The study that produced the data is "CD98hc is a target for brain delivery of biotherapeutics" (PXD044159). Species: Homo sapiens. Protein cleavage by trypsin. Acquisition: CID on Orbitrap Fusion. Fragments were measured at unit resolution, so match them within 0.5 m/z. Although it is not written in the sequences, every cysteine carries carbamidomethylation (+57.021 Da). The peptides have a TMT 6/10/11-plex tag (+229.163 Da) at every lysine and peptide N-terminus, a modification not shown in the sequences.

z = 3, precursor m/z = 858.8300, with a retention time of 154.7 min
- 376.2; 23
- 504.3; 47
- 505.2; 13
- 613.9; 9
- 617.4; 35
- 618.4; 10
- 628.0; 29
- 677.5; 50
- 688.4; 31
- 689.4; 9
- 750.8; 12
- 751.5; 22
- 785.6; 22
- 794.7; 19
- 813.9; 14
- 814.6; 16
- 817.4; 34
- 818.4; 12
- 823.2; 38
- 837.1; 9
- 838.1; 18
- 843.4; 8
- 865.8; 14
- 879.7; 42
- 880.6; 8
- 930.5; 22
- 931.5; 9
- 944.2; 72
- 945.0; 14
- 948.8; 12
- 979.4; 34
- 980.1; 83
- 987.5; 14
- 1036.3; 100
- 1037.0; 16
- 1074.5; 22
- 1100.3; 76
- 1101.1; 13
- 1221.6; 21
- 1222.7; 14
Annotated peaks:
* 376.2 = y(1) +K
* 504.3 = y(2) +Q
* 617.4 = y(3) +I
* 688.4 = y(4) +A
* 817.4 = y(5) +E
* 930.5 = y(6) +I
* 987.5 = y(7) +G
* 1074.5 = y(8) +S
* 1221.6 = y(9) +F
* 843.4 = b(5)
* 628.0 = b(9)++
* 677.5 = b(10)++ +V
* 750.8 = b(11)++ +F
* 794.7 = b(12)++ +S
* 879.7 = b(14)++ +GI
* 944.2 = b(15)++ +E
* 979.4 = b(16)++ +A
* 1036.3 = b(17)++ +I
* 1100.3 = b(18)++ +Q
* 785.6 = b(12)-H2O++
* 813.9 = b(13)-H2O++ or y(13)-H2O++
* 823.2 = y(13)++ or b(13)++
* 505.2 = y(2) iso1
* 618.4 = y(3) iso1
* 689.4 = y(4) iso1
* 818.4 = y(5) iso1
* 931.5 = y(6) iso1
* 1222.7 = y(9) iso1
Sequence: TIVHYSPNLVFSGIEAIQK (almost certain)
PTMs: only the fixed ones | Calculated monoisotopic mass: 2573.4623 Da | Share of listed intensity explained: 78% | Backbone bonds with an ion: 11 of 18 | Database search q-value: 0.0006